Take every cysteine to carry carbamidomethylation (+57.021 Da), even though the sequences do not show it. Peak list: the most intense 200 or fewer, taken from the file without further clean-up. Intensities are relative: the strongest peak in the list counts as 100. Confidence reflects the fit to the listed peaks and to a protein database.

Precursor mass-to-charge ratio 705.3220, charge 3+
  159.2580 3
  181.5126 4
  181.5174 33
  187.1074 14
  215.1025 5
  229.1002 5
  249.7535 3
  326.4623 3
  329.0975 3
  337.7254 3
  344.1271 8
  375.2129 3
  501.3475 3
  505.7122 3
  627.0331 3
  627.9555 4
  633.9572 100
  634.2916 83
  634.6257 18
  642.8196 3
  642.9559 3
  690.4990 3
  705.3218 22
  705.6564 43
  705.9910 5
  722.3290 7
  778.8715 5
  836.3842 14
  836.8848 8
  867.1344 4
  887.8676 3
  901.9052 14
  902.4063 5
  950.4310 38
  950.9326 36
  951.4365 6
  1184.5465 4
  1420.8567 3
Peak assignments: 1184.5465 y(10) | 722.3290 y(12)++ +CV | 778.8715 y(13)++ +L | 836.3842 y(14)++ +D | 901.9052 y(15)++ +M | 950.4310 y(16)++ +P | 633.9572 y(16)+++ | 215.1025 b(2) +DV | 187.1074 a(2) | 705.3218 precursor+++ | 344.1271 PMD internal | 634.2916 y(16)+++ iso1 | 634.6257 y(16)+++ iso2 | 705.6564 precursor+++ iso1 | 705.9910 precursor+++ iso2 | 836.8848 y(14)++ iso1 | 902.4063 y(15)++ iso1 | 950.9326 y(16)++ iso1 | 951.4365 y(16)++ iso2
Putative peptide: DVPMDLCVSDKKEDGYSR (prob. 0.90)
Matched intensity: 83%
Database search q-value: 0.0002

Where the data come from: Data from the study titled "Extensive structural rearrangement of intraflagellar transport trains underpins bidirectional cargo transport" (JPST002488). The sample analysed here came from Chlamydomonas reinhardtii. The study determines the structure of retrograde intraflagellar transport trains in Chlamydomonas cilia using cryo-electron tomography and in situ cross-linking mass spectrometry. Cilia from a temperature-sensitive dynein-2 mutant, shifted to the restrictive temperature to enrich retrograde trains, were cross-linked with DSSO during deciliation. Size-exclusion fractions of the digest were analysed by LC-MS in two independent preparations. The sample: strain: CC-4422 (dhc1b-3, mt+); genotype: dhc1b-3 temperature-sensitive dynein-2 heavy chain mutant; material: cilia; treatment: 34 °C for 10 hours, in situ DSSO cross-linking; medium: Tris-acetate-phosphate (TAP); extract: DSSO cross-linked peptides, size exclusion chromatography fraction; fraction: SEC C4. For digestion, trypsin was used. Spectra from Orbitrap Eclipse.